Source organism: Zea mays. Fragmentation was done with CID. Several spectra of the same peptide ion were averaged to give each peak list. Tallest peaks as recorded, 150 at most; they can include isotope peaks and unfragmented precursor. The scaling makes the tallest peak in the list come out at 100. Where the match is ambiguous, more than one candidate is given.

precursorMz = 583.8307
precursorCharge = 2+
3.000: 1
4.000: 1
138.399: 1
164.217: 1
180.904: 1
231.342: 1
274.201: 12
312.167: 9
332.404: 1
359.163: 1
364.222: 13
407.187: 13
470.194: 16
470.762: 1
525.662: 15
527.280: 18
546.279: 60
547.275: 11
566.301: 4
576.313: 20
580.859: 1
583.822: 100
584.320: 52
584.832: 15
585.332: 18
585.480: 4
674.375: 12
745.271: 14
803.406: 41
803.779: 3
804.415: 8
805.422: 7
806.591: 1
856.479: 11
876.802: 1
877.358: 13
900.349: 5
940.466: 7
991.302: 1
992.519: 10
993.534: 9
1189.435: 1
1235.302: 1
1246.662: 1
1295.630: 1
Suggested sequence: LIHEKPHHR - almost certain, 99%
Chemical formula: C52H83N19O12
Backbone bonds with an ion: 7 of 8
Interpreted peaks: y2 312.167; b3 364.222; y8^2 527.280; y4 546.279; y4 M+1 547.275; precursor^2 583.822; precursor^2 M+1 584.320; y5 674.375; y6 803.406; y6 M+1 804.415; y6 M+2 805.422; y7 940.466; b8 992.519; b8 M+1 993.534